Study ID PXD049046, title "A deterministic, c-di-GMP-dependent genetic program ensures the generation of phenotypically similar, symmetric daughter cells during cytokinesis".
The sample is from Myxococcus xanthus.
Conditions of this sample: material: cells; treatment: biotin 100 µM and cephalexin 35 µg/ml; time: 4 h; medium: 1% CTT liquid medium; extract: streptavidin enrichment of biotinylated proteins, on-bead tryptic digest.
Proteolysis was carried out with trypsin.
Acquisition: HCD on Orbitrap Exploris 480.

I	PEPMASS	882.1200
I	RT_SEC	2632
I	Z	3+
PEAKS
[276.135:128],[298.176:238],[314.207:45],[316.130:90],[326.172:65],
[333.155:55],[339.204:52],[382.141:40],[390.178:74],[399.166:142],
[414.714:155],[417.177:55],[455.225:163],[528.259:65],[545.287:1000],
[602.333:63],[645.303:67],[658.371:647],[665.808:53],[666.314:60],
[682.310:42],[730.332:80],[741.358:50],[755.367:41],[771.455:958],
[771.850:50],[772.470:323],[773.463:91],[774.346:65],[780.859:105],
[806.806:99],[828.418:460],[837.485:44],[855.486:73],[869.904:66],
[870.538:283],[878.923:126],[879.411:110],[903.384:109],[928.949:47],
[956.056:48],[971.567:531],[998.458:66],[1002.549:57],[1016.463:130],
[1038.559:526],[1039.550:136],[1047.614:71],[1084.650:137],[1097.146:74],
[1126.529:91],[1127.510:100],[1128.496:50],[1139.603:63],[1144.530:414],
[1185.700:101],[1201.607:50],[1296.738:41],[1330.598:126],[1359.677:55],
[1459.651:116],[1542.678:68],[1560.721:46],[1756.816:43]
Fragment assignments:
545.287  y5
658.371  y6 +L
771.455  y7 +L
870.538  y8 +V
971.567  y9 +T
1084.650  y10 +L
1185.700  y11 +T
276.135  b2 +FQ
333.155  b3 +G
390.178  b4 +G
645.303  b7 +PGT
774.346  b8 +E
903.384  b9 +E
1016.463  b10 +L
1144.530  b11 +Q
1330.598  b12 +W
1459.651  b13 +E
1560.721  b14 +T
528.259  y5-NH3
1296.738  y12-H2O
316.130  b3-NH3
998.458  b10-H2O
1126.529  b11-H2O
1127.510  b11-NH3
1542.678  b14-H2O
1756.816  b16-H2O
314.207  int LTV
399.166  int WET-H2O
417.177  int WET
Possible peptides: {"FQGGPGTEELQWETLTVLLPAMAR": 0.50, "FQGGPGTEEIQWETLTVLLPAMAR": 0.50}
The sequence fits with Ile and with Leu.